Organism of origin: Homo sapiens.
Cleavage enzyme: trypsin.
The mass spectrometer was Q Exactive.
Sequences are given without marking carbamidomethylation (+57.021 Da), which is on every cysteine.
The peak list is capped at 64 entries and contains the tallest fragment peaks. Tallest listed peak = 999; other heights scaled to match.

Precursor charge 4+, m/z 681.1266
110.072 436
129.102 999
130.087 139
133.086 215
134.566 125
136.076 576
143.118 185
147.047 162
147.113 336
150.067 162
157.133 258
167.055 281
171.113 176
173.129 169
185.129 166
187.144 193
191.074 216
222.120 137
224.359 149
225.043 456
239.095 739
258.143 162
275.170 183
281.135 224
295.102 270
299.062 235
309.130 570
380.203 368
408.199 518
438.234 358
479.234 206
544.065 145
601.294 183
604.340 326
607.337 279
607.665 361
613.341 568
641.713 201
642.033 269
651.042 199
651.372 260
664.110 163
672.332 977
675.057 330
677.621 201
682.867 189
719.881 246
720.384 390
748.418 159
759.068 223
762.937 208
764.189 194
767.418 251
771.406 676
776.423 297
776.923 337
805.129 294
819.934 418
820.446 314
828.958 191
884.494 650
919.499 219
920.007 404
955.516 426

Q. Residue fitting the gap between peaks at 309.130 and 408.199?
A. With a residue mass of 99.068, valine (V) matches the gap of 99.069.

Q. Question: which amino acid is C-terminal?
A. Lysine, symbol K.

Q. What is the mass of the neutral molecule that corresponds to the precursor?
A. 2720.477 Da, where the mass equals 4 times (m/z − 1.00728).

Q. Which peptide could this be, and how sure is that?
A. GGGHVAQIYAIRQSISKALVAYYQK
Assignment confidence: 99%

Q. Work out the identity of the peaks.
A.
Imm-H: 110.07
y1-H2O: 129.10
y1-NH3: 130.09
Imm-Y: 136.08
internal VA-CO: 143.12
y1: 147.11
internal AI-CO: 157.13
internal VA: 171.11
internal AI: 185.13
y2-NH3: 258.14
y2: 275.17
a4: 281.14
b4: 309.13
a5: 380.20
b5: 408.20
y3: 438.23
b6: 479.23
y4: 601.29
b18(3+): 613.34
b19(3+): 651.04
b19(3+) isotope: 651.37
y5: 672.33
b14(2+): 719.88
b8: 720.38
y19(3+): 748.42
b15-H2O(2+): 767.42
y6: 771.41
b15(2+): 776.42
b15(2+) isotope: 776.92
y21(3+): 805.13
b16(2+): 819.93
y7: 884.49
b18(2+): 919.50
b18(2+) isotope: 920.01
y8: 955.52

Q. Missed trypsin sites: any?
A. 2: after R12 and K17.

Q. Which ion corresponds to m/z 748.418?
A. It is y19(3+) at m/z 748.418: the last 19 residues (QIYAIRQSISKALVAYYQK), charge 3+.

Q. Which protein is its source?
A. Small ribosomal subunit protein uS9 (RPS16, P62249), residues 74 to 98.

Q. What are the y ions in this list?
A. y1, y2, y3, y4, y5, y6, y7, y8, y19 and y21.